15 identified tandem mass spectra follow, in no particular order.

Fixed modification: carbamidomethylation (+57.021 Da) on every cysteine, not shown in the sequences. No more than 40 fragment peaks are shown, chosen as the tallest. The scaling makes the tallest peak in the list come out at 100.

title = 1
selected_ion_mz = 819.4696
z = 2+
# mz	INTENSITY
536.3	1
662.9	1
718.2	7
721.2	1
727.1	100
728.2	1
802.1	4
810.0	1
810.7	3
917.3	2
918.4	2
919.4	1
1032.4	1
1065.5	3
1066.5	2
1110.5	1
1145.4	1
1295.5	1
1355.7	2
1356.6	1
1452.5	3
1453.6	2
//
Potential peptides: {"GQPPIIDGELFKPVK": 0.90}
Elemental formula: C77H124N18O21; Theoretical neutral mass: 1636.9188 Da; Precursor mass error: +3.5 ppm; Bonds covered: 3 of 14; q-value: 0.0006; Protein match: Os06g0231300 protein (Os06g0231300, A3B9X9)
Marked peaks: 917.3 y8, 727.1 y13(2+), 721.2 b7, 1295.5 b12

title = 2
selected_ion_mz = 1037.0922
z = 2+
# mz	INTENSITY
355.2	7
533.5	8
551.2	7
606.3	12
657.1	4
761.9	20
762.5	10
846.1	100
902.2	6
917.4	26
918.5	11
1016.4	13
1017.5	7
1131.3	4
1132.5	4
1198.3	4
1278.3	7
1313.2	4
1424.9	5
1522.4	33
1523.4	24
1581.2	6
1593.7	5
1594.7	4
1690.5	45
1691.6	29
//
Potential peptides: {"VGLLPAPFFDVPTLIQAFK": 0.99}
Elemental formula: C103H157N21O24; Theoretical neutral mass: 2072.1710 Da; Precursor mass error: -0.6 ppm; Bonds covered: 9 of 18; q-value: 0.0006
Marked peaks: 606.3 y5, 917.4 y8, 1016.4 y9, 1131.3 y10, 1278.3 y11, 1522.4 y13, 761.9 y13(2+), 1593.7 y14, 1690.5 y15, 846.1 y15(2+), 902.2 y16(2+), 551.2 b6, 355.2 a4, 918.5 y8 M+1, 1017.5 y9 M+1, 1523.4 y13 M+1, 1594.7 y14 M+1, 1691.6 y15 M+1

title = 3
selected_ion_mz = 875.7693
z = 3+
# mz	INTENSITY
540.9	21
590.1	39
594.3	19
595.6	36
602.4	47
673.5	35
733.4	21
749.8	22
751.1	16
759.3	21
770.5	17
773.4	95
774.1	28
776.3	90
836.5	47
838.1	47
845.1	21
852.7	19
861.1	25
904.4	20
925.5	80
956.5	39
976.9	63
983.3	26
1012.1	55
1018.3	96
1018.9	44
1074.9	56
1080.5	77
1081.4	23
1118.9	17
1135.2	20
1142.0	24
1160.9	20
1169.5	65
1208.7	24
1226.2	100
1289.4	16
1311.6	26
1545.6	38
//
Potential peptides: {"GGSFQLWQQQEQQPFYASNIIR": 0.99}
Elemental formula: C119H173N33O35; Theoretical neutral mass: 2624.2772 Da; Precursor mass error: +3.4 ppm; Bonds covered: 14 of 21; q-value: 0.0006; Protein match: Protein SHORT INTERNODES 1 (SHI1, Q652K4)
Marked peaks: 602.4 y5, 673.5 y6, 836.5 y7, 983.3 y8, 1080.5 y9, 540.9 y9(2+), 1208.7 y10, 733.4 y12(2+), 925.5 y15(2+), 1018.3 y16(2+), 1074.9 y17(2+), 590.1 b6, 776.3 b7, 904.4 b8, 1289.4 b11, 1545.6 b13, 773.4 b13(2+), 976.9 b16(2+), 1169.5 b20(2+), 1226.2 b21(2+), 759.3 b7-17, 1081.4 y9 M+1

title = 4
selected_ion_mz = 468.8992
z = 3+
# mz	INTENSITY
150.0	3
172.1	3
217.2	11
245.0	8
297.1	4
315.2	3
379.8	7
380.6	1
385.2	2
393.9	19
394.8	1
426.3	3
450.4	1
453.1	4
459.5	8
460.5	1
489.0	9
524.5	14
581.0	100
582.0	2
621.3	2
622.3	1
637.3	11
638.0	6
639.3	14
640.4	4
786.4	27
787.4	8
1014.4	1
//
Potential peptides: {"MILAGYEHDIDK": 0.90}
Elemental formula: C62H97N15O20S; Theoretical neutral mass: 1403.6755 Da; Precursor mass error: +0.2 ppm; Bonds covered: 4 of 11; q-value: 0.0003; Protein match: Acetyl-CoA carboxylase 2 (ACC2, B9FK36)
Marked peaks: 489.0 y8(2+), 524.5 y9(2+), 581.0 y10(2+), 637.3 y11(2+), 217.2 a2

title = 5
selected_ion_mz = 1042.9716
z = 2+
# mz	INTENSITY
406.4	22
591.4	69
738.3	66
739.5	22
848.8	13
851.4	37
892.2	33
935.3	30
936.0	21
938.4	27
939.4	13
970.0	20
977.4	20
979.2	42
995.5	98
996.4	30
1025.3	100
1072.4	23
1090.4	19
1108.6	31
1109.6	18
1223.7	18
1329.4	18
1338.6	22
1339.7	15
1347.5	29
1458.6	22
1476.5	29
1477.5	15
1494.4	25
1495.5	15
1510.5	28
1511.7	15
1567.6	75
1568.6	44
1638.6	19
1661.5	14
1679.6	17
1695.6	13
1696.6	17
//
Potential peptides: {"GASSSGAGGDDDLGSLFGGATTGK": 0.99}
Elemental formula: C84H133N25O37; Theoretical neutral mass: 2083.9294 Da; Precursor mass error: -0.4 ppm; Bonds covered: 16 of 23; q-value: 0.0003; Protein match: Protein RRP5 homolog (OsJ_23484, B9FW29)
Marked peaks: 406.4 y4, 591.4 y7, 738.3 y8, 851.4 y9, 938.4 y10, 995.5 y11, 1108.6 y12, 1223.7 y13, 1338.6 y14, 1510.5 y16, 1567.6 y17, 1638.6 y18, 1695.6 y19, 892.2 y20(2+), 935.3 y21(2+), 979.2 y22(2+), 977.4 b12, 1090.4 b13, 1347.5 b16, 1679.6 b20, 1072.4 b13-18, 1329.4 b16-18, 1476.5 b17-18, 739.5 y8 M+1, 939.4 y10 M+1, 996.4 y11 M+1, 1109.6 y12 M+1, 1339.7 y14 M+1, 1477.5 b17-18 M+1, 1511.7 y16 M+1, 1568.6 y17 M+1, 1696.6 y19 M+1

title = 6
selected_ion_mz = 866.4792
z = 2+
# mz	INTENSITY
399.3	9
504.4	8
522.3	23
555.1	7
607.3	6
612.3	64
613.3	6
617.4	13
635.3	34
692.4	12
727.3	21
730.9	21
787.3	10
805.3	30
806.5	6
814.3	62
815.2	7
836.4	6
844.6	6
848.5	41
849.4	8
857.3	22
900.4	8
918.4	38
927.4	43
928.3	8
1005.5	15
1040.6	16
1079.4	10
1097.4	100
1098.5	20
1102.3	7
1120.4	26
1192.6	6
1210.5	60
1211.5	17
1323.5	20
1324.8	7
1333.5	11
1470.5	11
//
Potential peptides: {"GTLHLIGLLSDGGVHSR": 0.99}
Elemental formula: C75H126N24O23; Theoretical neutral mass: 1730.9428 Da; Precursor mass error: +0.6 ppm; Bonds covered: 12 of 16; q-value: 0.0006
Marked peaks: 399.3 y3, 555.1 y5, 612.3 y6, 727.3 y7, 814.3 y8, 927.4 y9, 1040.6 y10, 1097.4 y11, 1210.5 y12, 1323.5 y13, 730.9 y14(2+), 522.3 b5, 635.3 b6, 692.4 b7, 805.3 b8, 918.4 b9, 1005.5 b10, 1120.4 b11, 1333.5 b14, 1470.5 b15, 1079.4 y11-18, 1192.6 y12-18, 504.4 b5-18, 617.4 b6-18, 900.4 b9-18, 607.3 a6, 787.3 b8-18 or y15(2+), 857.3 precursor-18(2+), 613.3 y6 M+1, 806.5 b8 M+1, 815.2 y8 M+1, 928.3 y9 M+1, 1098.5 y11 M+1, 1211.5 y12 M+1

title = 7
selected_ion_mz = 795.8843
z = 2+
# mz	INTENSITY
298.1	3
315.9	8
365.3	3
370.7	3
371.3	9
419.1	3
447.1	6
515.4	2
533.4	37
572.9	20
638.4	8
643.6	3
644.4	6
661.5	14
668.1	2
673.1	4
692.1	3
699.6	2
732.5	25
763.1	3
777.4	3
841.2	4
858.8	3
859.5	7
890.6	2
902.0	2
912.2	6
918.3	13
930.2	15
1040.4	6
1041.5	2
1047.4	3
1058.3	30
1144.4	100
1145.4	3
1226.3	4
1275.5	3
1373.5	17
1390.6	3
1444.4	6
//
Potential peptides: {"ISDMPEWAQPAFAK": 0.99}
Elemental formula: C73H107N17O21S; Theoretical neutral mass: 1589.7548 Da; Precursor mass error: -0.5 ppm; Bonds covered: 11 of 13; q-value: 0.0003; Protein match: RNA helicase (OsJ_05035, B9F1R2)
Marked peaks: 365.3 y3, 533.4 y5, 661.5 y6, 732.5 y7, 918.3 y8, 1047.4 y9, 1144.4 y10, 572.9 y10(2+), 1275.5 y11, 638.4 y11(2+), 1390.6 y12, 315.9 b3, 447.1 b4, 673.1 b6, 930.2 b8, 1058.3 b9, 1226.3 b11, 1373.5 b12, 1444.4 b13, 298.1 b3-18, 841.2 b7-18, 912.2 b8-18, 1040.4 b9-18, 1041.5 b9-18 M+1, 1145.4 y10 M+1

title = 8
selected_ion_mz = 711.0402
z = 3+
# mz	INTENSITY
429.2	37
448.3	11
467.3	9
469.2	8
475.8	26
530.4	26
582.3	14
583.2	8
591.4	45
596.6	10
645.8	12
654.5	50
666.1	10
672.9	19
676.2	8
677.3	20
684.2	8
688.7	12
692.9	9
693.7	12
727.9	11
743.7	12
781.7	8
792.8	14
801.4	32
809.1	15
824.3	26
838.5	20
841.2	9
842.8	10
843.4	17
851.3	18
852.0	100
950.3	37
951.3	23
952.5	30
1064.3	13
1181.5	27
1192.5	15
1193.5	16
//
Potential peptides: {"GHVENSLNVPFLFFTPQGK": 0.90}
Elemental formula: C100H147N25O27; Theoretical neutral mass: 2130.0898 Da; Precursor mass error: +4.2 ppm; Bonds covered: 7 of 18; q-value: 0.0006
Marked peaks: 429.2 y4, 677.3 y6, 824.3 y7, 469.2 y8(2+), 1181.5 y10, 591.4 y10(2+), 851.3 b8, 950.3 b9, 475.8 b9(2+), 654.5 b12(2+), 727.9 b13(2+), 801.4 b14(2+), 852.0 b15(2+), 582.3 y10-18(2+), 842.8 b15-18(2+), 792.8 b14-17(2+) or b14-18(2+), 951.3 b9 M+1

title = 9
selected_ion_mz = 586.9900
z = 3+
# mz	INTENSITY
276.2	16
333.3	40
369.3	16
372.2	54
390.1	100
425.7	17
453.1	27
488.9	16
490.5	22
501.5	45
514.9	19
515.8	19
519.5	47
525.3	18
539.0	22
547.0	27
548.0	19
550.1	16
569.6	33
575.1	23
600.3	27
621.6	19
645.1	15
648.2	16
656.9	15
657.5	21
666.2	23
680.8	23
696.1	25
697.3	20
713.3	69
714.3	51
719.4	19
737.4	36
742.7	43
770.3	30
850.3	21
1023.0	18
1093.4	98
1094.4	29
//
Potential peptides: {"GPNLAFLPVLAFEGGTR": 0.99}
Elemental formula: C82H127N21O22; Theoretical neutral mass: 1757.9465 Da; Precursor mass error: +1.0 ppm; Bonds covered: 9 of 16; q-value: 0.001
Marked peaks: 276.2 y2, 333.3 y3, 390.1 y4, 666.2 y6, 737.4 y7, 369.3 y7(2+), 850.3 y8, 425.7 y8(2+), 453.1 b5, 600.3 b6, 713.3 b7, 1093.4 b11, 742.7 b15(2+), 648.2 y6-18, 514.9 y10-18(2+), 1094.4 b11 M+1

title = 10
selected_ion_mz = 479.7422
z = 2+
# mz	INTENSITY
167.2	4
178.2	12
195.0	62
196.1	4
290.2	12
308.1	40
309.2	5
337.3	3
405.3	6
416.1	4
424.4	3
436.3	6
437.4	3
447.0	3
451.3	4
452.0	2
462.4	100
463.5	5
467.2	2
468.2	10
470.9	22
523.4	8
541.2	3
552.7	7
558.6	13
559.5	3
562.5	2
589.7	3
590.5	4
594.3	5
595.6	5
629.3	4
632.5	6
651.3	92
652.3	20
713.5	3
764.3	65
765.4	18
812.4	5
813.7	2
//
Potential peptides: {"GHIGASMSAK": 0.99}
Elemental formula: C39H67N13O13S; Theoretical neutral mass: 957.4702 Da; Precursor mass error: -0.4 ppm; Bonds covered: 5 of 9; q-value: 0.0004; Protein match: Os02g0312700 protein (Os02g0312700, Q6Z6S8)
Marked peaks: 594.3 y6, 651.3 y7, 764.3 y8, 451.3 y9(2+), 195.0 b2, 308.1 b3, 812.4 b9, 178.2 b2-17, 290.2 b3-18, 167.2 a2, 337.3 a4, 523.4 y5 or b6, 470.9 precursor-18(2+), 652.3 y7 M+1, 765.4 y8 M+1

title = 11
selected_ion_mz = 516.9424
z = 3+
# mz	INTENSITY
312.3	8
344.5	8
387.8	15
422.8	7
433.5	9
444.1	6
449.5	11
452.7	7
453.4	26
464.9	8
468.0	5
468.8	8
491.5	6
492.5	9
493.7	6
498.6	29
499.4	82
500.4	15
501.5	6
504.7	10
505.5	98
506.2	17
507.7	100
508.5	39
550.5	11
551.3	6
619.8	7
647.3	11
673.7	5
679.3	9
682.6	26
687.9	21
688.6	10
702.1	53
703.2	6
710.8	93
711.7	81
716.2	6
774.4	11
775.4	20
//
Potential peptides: {"KGAGSVFKSHTHHR": 0.99}
Elemental formula: C67H105N25O18; Theoretical neutral mass: 1547.8069 Da; Precursor mass error: -1.0 ppm; Bonds covered: 6 of 13; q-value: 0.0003; Protein match: Os12g0567700 protein (Os12g0567700, A3CIJ6)
Marked peaks: 312.3 y2, 550.5 y4, 774.4 y6, 682.6 y12(2+), 710.8 y13(2+), 775.4 b8, 687.9 b13(2+), 422.8 b9-18(2+), 449.5 y3 or y12-18(3+), 647.3 b7 or y11(2+)

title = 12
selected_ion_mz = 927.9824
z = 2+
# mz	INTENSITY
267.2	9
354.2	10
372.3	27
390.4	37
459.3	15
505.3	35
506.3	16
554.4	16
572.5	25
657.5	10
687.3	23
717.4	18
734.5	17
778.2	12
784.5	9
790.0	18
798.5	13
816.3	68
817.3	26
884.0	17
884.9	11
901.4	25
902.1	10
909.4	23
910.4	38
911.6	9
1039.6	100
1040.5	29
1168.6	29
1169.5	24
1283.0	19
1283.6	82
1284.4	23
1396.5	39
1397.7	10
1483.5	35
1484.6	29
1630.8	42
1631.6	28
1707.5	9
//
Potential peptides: {"SHFSIDEPAEAVIQALK": 0.99}
Elemental formula: C83H131N21O27; Theoretical neutral mass: 1853.9523 Da; Precursor mass error: -1.1 ppm; Bonds covered: 7 of 16; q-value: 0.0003
Marked peaks: 459.3 y4, 572.5 y5, 1039.6 y10, 1168.6 y11, 1283.6 y12, 1483.5 y14, 1630.8 y15, 372.3 b3, 687.3 b6, 816.3 b7, 354.2 b3-18, 554.4 y5-18 or b5-18, 798.5 b15(2+) or b7-18, 1396.5 b13 or y13, 817.3 b7 M+1, 1040.5 y10 M+1, 1169.5 y11 M+1, 1484.6 y14 M+1, 1631.6 y15 M+1

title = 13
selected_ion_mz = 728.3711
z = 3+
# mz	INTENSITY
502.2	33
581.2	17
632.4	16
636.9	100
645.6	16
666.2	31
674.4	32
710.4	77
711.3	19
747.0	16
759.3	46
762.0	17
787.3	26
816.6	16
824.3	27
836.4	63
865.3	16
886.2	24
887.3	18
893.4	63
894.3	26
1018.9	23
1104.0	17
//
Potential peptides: {"SAQASSAAIVFASVGGIQEDFK": 0.90}
Elemental formula: C96H151N25O33; Theoretical neutral mass: 2182.0906 Da; Precursor mass error: +0.4 ppm; Bonds covered: 5 of 21; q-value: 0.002; Protein match: Leucine aminopeptidase 2, chloroplastic (Os02g0794700, Q6K669)
Marked peaks: 666.2 y5, 836.4 y7, 893.4 y8, 787.3 b9, 645.6 b14(2+), 674.4 b15(2+), 759.3 b17(2+), 1018.9 b21(2+), 636.9 b14-18(2+), 894.3 y8 M+1

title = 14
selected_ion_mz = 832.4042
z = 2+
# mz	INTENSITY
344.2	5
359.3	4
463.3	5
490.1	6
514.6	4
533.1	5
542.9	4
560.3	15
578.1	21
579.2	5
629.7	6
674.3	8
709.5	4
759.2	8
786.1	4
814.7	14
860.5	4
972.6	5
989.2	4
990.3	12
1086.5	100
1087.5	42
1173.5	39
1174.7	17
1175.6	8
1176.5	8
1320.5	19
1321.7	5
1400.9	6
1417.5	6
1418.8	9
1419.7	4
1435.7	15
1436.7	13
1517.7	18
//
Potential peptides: {"VEDFSPEWWELVK": 0.99}
Elemental formula: C80H110N16O23; Theoretical neutral mass: 1662.7930 Da; Precursor mass error: +0.5 ppm; Bonds covered: 9 of 12; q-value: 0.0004
Marked peaks: 359.3 y3, 674.3 y5, 860.5 y6, 1086.5 y8, 1173.5 y9, 1320.5 y10, 1435.7 y11, 344.2 b3, 578.1 b5, 990.3 b8, 1176.5 b9, 1517.7 b12, 972.6 y7-17, 709.5 y11-18(2+), 560.3 b5-18, 1418.8 b11 or y11-17, 579.2 b5 M+1, 1087.5 y8 M+1, 1174.7 y9 M+1, 1436.7 y11 M+1

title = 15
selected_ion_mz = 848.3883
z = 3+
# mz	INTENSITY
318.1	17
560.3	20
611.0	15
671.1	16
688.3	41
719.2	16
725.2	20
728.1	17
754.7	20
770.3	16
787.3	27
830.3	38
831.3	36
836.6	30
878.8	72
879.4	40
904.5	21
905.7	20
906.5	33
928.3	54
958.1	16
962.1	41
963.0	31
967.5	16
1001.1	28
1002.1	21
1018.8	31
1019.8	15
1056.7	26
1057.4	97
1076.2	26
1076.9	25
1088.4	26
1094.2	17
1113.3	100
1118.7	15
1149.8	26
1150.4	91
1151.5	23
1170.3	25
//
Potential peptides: {"CFGFVNFESPDDAAQAVQELNGK": 0.99}
Elemental formula: C111H163N29O38S; Theoretical neutral mass: 2542.1435 Da; Precursor mass error: -0.2 ppm; Bonds covered: 13 of 22; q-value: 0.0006; Protein match: Polyadenylate-binding protein (Os09g0115400, Q6YYV1)
Marked peaks: 318.1 y3, 560.3 y5, 688.3 y6, 787.3 y7, 1057.4 y10, 728.1 y14(2+), 836.6 y16(2+), 1118.7 y21(2+), 611.0 b5, 725.2 b6, 1001.1 b8, 1088.4 b9, 878.8 b16(2+), 928.3 b17(2+), 1056.7 b19(2+), 1113.3 b20(2+), 1170.3 b21(2+), 719.2 y14-18(2+), 770.3 y7-17 or b14-18(2+), 1002.1 b8 M+1

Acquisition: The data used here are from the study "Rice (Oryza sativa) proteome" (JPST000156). The sample comes from Oryza sativa. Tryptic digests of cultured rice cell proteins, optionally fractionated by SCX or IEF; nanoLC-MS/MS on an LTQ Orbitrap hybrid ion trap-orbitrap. Proteolysis: trypsin. Measured on LTQ Orbitrap. Fragments were measured at unit resolution, so match them within 0.5 m/z.